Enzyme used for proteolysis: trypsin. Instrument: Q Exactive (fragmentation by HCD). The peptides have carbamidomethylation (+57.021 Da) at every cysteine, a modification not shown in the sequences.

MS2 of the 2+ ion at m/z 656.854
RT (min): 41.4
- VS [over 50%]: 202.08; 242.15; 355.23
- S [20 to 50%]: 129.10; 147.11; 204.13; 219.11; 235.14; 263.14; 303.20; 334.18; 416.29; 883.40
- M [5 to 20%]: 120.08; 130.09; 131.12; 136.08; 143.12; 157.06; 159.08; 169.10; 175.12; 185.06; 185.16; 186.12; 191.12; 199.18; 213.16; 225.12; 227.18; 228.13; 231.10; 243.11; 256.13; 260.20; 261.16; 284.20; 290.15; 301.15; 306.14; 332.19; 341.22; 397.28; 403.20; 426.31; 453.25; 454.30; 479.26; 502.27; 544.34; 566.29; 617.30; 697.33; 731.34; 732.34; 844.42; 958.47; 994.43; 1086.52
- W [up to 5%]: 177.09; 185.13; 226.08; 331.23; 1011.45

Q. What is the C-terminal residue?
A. Arginine [R].

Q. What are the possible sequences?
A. LLQNINDVNNR 99%

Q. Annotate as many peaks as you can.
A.
355.23  b3+
199.18  a2+
731.34  y6+
958.47  y8+
502.27  y4+
1086.52  y9+
175.12  y1+
617.30  y5+
403.20  y3+
844.42  y7+
227.18  b2+

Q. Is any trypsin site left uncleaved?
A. It has none.